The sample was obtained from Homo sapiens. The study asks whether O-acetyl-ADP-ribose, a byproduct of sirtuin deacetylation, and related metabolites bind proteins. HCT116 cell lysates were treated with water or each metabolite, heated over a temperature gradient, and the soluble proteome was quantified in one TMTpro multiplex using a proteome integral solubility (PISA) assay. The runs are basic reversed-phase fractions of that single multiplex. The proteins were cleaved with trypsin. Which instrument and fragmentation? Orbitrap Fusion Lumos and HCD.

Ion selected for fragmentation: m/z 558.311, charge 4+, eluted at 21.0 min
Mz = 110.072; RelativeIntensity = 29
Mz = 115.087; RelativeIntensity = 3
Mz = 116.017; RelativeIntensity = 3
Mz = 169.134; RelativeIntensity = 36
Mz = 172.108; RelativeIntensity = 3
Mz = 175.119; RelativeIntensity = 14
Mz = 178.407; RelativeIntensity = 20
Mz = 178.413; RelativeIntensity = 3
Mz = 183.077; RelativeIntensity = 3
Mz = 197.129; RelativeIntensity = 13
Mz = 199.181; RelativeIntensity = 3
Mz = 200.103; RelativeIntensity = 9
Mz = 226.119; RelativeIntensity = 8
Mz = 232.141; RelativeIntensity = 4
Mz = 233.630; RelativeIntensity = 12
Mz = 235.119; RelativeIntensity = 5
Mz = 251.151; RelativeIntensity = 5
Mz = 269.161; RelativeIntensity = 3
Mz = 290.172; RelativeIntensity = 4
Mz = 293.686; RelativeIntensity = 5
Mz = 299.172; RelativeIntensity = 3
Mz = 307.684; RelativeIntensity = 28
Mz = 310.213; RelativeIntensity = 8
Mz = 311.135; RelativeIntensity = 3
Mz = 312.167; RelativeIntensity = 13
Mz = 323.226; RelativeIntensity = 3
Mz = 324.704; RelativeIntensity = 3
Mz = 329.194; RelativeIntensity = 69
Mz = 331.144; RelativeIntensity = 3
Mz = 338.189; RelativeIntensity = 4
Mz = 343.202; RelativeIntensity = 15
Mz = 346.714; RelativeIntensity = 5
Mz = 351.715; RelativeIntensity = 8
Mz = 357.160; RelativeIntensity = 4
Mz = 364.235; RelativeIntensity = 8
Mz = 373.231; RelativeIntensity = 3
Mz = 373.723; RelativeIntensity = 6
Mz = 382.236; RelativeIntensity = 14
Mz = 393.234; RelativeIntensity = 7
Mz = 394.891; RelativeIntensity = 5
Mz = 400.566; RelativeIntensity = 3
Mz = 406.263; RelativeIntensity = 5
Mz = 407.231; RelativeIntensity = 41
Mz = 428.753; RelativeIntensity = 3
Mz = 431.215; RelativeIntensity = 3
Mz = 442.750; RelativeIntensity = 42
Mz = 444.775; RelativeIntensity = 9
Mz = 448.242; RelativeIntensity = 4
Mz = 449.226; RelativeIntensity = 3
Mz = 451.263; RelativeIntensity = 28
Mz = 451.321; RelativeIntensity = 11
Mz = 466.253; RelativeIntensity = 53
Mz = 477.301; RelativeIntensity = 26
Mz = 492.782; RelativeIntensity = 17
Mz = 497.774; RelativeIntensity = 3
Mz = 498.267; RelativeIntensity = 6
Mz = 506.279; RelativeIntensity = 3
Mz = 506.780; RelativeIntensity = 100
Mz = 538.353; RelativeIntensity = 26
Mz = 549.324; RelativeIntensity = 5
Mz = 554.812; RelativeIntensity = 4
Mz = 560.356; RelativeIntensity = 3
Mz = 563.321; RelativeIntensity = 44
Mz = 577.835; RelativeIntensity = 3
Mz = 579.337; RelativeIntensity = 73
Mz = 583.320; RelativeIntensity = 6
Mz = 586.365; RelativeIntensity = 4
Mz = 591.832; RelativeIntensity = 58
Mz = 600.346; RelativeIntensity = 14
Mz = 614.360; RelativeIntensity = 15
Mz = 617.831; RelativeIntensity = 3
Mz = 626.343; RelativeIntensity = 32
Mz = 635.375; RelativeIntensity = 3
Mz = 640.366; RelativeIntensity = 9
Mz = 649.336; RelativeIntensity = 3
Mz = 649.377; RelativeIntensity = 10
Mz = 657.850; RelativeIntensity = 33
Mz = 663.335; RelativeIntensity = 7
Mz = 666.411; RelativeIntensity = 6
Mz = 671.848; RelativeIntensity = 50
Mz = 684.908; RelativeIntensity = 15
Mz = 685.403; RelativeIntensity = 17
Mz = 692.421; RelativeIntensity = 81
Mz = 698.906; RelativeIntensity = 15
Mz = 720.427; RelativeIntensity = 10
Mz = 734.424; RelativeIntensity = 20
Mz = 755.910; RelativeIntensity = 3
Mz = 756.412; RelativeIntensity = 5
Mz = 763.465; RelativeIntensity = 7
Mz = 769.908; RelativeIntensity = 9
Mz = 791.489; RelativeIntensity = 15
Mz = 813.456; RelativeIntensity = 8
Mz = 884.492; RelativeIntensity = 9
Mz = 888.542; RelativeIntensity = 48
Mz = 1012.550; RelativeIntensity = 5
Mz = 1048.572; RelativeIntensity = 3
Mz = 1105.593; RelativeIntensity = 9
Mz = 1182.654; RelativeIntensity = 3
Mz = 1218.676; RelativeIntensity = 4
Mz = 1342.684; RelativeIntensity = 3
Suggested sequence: [TMTpro]-TAHAQAQLGC[Carbamidomethyl]PVIIHPGR
Posterior probability: 99%
PTMs: a TMTpro tag on the N-terminus and carbamidomethylation on C10 | Elemental formula: C91[13C]7H161N29[15N]2O26S | Calculated mass: 2229.2125 Da | Source protein: N-acetyltaurine hydrolase (PTER, Q96BW5) | Protein positions: 187-204 | Peptide ends: one end was not made by the enzyme
Fragment assignments: 506.78 -> b7 2+, 692.42 -> y6, 579.34 -> y5, 329.19 -> y3, 591.83 -> b9 2+, 466.25 -> y4, 671.85 -> b10 2+, 888.54 -> y8, 563.32 -> b8 2+, 442.75 -> b6 2+, 407.23 -> b5 2+, 169.13 -> int(PV-CO), 110.07 -> imm. H, 307.68 -> b3 2+, 477.30 -> b2, 685.40 -> b4, 791.49 -> y7, 614.36 -> b3, 343.20 -> b4 2+, 175.12 -> y1, 312.17 -> y3-NH3, 197.13 -> int(PV), 233.63 -> y4 2+, 769.91 -> b12 2+, 1105.59 -> y10, 884.49 -> b6, 444.78 -> y8 2+, 200.10 -> int(AQ), 364.24 -> int(IIH), 310.21 -> int(PVI), 813.46 -> b5, 663.34 -> b10-NH3 2+, 583.32 -> b9-NH3 2+, 498.27 -> b7-NH3 2+, 1012.55 -> b7, 251.15 -> int(IH), 346.71 -> y6 2+, 406.26 -> b1, 235.12 -> int(HP), 586.37 -> a3, 232.14 -> y2, 448.24 -> y4-H2O, 357.16 -> int(C[Carbamidomethyl]PV), 290.17 -> y5 2+, 554.81 -> b8-NH3 2+, 1218.68 -> y11, 449.23 -> y4-NH3, 560.36 -> int(PVIIH), 1048.57 -> y9, 172.11 -> int(AQ-CO), 331.14 -> int(LGC[Carbamidomethyl]), 497.77 -> b7-H2O 2+, 1182.65 -> b9, 299.17 -> int(QLG), 1342.68 -> b10